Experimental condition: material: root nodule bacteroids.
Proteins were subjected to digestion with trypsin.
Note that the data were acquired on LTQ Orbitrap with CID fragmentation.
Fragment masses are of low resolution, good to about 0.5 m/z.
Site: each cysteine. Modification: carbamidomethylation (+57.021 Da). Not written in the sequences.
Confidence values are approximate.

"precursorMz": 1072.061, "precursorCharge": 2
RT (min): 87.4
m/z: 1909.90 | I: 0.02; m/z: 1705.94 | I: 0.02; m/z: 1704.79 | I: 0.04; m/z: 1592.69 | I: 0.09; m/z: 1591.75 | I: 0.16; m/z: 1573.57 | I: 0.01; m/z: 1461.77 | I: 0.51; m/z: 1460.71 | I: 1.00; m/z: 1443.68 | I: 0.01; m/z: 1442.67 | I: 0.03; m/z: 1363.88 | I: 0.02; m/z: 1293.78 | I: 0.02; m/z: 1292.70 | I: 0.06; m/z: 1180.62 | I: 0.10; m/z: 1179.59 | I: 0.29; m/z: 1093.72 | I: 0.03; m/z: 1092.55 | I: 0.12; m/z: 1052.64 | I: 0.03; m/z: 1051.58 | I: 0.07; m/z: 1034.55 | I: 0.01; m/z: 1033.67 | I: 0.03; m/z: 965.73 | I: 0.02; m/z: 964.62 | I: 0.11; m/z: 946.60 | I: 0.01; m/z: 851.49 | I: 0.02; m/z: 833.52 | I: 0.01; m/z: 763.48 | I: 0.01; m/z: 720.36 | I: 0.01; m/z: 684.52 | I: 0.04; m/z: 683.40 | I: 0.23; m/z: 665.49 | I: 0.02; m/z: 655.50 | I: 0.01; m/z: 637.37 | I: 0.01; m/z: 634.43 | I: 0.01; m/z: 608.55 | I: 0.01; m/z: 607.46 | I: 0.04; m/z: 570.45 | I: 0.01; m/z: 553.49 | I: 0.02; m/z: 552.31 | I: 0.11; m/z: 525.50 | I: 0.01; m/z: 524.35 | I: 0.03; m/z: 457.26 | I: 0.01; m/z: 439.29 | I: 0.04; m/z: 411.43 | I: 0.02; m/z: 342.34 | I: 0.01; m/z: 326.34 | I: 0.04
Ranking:
- PIDILMPALSPTMEEGTLSK 0.99
Formula: C94H159N21O31S2 | Matched intensity: 93% | Bond coverage: 9 of 19 | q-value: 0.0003
Assignments: 326.34 = b3, 439.29 = b4, 524.35 = a5, 552.31 = b5, 553.49 = b5 iso1, 634.43 = y6, 683.40 = b6, 684.52 = b6 iso1, 833.52 = b8-H2O, 851.49 = b8, 946.60 = b9-H2O, 964.62 = b9, 965.73 = b9 iso1, 1033.67 = b10-H2O, 1051.58 = b10, 1052.64 = b10 iso1, 1092.55 = y10, 1093.72 = y10 iso1, 1179.59 = y11, 1180.62 = y11 iso1, 1292.70 = y12, 1293.78 = y12 iso1, 1442.67 = y14-H2O, 1460.71 = y14, 1461.77 = y14 iso1, 1591.75 = y15, 1592.69 = y15 iso1, 1704.79 = y16, 1705.94 = y16 iso1, 1909.90 = b18